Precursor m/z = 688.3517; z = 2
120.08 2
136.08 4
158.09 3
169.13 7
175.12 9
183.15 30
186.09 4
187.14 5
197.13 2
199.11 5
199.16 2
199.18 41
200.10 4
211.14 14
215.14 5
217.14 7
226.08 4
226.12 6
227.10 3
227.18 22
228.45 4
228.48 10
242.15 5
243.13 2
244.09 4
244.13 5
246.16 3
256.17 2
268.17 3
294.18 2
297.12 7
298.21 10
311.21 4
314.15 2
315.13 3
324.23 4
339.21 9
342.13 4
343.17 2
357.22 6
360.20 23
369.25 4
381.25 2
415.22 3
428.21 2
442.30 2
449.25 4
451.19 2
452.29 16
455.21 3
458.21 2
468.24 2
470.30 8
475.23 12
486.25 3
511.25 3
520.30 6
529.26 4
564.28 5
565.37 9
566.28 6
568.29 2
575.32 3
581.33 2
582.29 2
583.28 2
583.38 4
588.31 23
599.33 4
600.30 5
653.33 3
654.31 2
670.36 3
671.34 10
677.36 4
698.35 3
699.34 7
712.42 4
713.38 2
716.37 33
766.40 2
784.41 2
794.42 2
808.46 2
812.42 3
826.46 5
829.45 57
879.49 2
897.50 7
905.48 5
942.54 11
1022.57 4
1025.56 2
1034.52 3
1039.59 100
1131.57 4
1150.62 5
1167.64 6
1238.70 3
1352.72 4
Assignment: IMPEDIIINCSK, probability 0.90
Modified residues: none; Molecular formula: C59H102N14O19S2; Theoretical neutral mass: 1374.6887 Da; Precursor mass error: +0.1 ppm; Share of listed intensity explained: 8%; Organism: Homo sapiens
Ions assigned: 217.14 [a2], 451.19 [y4], 564.28 [y5], 566.28 [y10 2+], 671.34 [a6], 677.36 [y6], 699.34 [b6], 794.42 [b7-H2O], 812.42 [b7], 905.48 [y8], 1034.52 [y9], 1131.57 [y10]
Likely also present: IIAATIENAQPILQIDNAR (3+, m/z 688.72): 175.12 [y1], 227.18 [b2], 246.16 [y2], 298.21 [b3], 360.20 [y3], 369.25 [b4], 470.30 [b5], 475.23 [y4], 583.38 [b6], 588.31 [y5], 712.42 [b7], 716.37 [y6], 826.46 [b8], 829.45 [y7], 897.50 [b9], 942.54 [y8], 1025.56 [b10], 1039.59 [y9], 1352.72 [y12]

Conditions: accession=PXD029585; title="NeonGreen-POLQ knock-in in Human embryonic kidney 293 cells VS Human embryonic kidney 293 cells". The sample analysed here came from Homo sapiens. Sample details: strain: HEK-293T; material: nuclear extract; extract: mNeonGreen-Trap immunoprecipitation. Enzyme used for proteolysis: trypsin. Tandem mass spectra were obtained on Orbitrap Exploris 480 by means of HCD fragmentation.